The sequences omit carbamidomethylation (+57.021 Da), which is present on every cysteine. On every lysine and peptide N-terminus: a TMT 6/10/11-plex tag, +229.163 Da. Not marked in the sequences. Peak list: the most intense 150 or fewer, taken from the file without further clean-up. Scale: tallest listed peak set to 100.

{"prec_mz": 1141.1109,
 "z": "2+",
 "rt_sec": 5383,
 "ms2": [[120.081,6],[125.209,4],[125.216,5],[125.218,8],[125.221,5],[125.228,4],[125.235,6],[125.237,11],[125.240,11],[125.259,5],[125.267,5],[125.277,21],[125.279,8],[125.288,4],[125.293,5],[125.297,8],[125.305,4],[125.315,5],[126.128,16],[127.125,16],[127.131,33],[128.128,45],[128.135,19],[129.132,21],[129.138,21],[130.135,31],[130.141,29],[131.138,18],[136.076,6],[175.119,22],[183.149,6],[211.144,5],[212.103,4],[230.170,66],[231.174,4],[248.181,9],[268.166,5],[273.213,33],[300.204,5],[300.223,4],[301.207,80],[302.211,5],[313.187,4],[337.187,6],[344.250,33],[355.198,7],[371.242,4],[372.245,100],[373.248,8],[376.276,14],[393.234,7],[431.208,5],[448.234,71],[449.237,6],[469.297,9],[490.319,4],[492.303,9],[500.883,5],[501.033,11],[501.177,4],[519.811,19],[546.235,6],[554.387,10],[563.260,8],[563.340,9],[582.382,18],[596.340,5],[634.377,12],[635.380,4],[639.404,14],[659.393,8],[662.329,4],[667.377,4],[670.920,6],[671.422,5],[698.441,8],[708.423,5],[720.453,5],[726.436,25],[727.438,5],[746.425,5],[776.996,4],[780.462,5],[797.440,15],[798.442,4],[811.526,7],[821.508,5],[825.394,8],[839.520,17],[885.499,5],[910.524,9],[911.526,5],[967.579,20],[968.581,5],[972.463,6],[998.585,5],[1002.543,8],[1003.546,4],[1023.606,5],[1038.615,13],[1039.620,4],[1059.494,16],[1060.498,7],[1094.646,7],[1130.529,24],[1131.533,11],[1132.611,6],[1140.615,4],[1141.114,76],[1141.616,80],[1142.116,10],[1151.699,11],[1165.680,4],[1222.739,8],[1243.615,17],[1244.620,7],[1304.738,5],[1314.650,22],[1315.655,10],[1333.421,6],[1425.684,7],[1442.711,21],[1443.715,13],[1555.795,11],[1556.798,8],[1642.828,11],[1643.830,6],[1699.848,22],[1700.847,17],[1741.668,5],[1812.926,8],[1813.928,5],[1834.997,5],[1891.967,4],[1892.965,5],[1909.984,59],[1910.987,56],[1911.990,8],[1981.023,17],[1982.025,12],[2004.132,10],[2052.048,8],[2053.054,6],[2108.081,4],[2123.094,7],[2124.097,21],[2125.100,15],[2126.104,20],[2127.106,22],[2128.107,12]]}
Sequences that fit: {"AAPLGSIQALASFYVDCIR": "firm"}
Modified residues: only the fixed ones
Elemental formula: C100[13C]4H166N25[15N]O29S
Calculated mass: 2280.2139 Da
Cleavages seen: 17 of 18
Residues the ladder does not order: C17-I18
Fragment ions:
ion	m/z
y1	175.119
y3	448.234
y4	563.260
y5	662.329
y6	825.394
y7	972.463
y8	1059.494
y9	1130.529
y10	1243.615
y11	1314.650
y12	1442.711
y13	1555.795
y14	1642.828
y15	1699.848
y16	1812.926
y17	1909.984
y18	1981.023
b1	301.207
b2	372.245
b3	469.297
b4	582.382
b5	639.404
b6	726.436
b7	839.520
b8	967.579
b9	1038.615
b10	1151.699
b11	1222.739
y3-17	431.208
y4-17	546.235
y12-17	1425.684
y17-18	1891.967
y17-17	1892.965
b6-18	708.423
b7-18	821.508
a1	273.213
a2	344.250
a4	554.387
a6	698.441
a7	811.526
parent-17(2+)	1132.611
parent(2+)	1141.114
PL-28 internal	183.149
PL internal	211.144
PLG internal	268.166
IQA internal	313.187
PLGS internal	355.198
PLGSIQ internal	596.340
immonium F	120.081
immonium Y	136.076
intact tag	230.170
tag reporter	126.128
tag reporter	127.125
tag reporter	127.131
tag reporter	128.128
tag reporter	128.135
tag reporter	129.132
tag reporter	129.138
tag reporter	130.135
tag reporter	130.141
tag reporter	131.138
intact tag isotope	231.174
b1 isotope	302.211
b2 isotope	373.248
y3 isotope	449.237
b6 isotope	727.438
b8 isotope	968.581
b9 isotope	1039.620
y8 isotope	1060.498
y9 isotope	1131.533
parent(2+) isotope	1141.616
parent(2+) 2nd isotope	1142.116
y10 isotope	1244.620
y11 isotope	1315.655
y12 isotope	1443.715
y13 isotope	1556.798
y14 isotope	1643.830
y15 isotope	1700.847
y16 isotope	1813.928
y17 isotope	1910.987
y17 2nd isotope	1911.990
y18 isotope	1982.025

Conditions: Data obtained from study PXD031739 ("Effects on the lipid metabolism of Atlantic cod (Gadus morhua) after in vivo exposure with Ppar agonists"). Sample organism: Gadus morhua. Sample details: material: liver. Cleaved with trypsin. The spectra come from Q Exactive, and fragmentation was by HCD.